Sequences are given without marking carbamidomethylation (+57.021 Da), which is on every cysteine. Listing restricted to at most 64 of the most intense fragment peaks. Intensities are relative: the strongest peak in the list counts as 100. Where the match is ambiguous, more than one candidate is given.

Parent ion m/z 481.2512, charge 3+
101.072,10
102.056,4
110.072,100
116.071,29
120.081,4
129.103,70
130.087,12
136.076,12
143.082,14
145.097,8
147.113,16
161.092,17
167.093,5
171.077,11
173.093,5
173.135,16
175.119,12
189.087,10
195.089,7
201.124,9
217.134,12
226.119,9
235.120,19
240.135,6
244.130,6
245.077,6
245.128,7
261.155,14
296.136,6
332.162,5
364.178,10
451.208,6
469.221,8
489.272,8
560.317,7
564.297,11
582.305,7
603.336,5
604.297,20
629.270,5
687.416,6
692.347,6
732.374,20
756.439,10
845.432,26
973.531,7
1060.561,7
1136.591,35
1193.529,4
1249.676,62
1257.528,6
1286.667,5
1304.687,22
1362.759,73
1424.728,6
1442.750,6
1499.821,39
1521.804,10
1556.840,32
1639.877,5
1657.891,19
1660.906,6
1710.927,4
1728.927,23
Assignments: 147.113: y1; 261.155: y2; 489.272: y4; 604.297: y5; 973.531: y8; 1060.561: y9; 1304.687: y11; 235.120: b2; 469.221: b4; 582.305: b5; 129.103: y1-H2O; 130.087: y1-NH3; 244.130: y2-NH3; 1286.667: y11-H2O; 364.178: b3-H2O; 451.208: b4-H2O; 564.297: b5-H2O; 692.347: b6-H2O; 332.162: int(PFS); 101.072: immonium Q; 102.056: immonium E; 110.072: immonium H; 120.081: immonium F
Best candidate: HPFSLQKDEVNK, 99%
Modifications: none
Molecular formula: C64H100N18O20
Theoretical neutral mass: 1440.7361 Da
Intensity explained: 38%
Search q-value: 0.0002
Organism: Trypanosoma brucei
Observed mass: 1440.732 Da

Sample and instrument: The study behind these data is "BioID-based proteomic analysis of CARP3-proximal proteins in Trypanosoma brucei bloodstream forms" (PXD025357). The sample is from Trypanosoma brucei. Sample conditions: material: cells; time: bloodstream form. Digestion enzyme: trypsin. Acquisition instrument: Q Exactive. Multiply charged fragments may be listed at their singly charged m/z, since the data were charge-deconvoluted.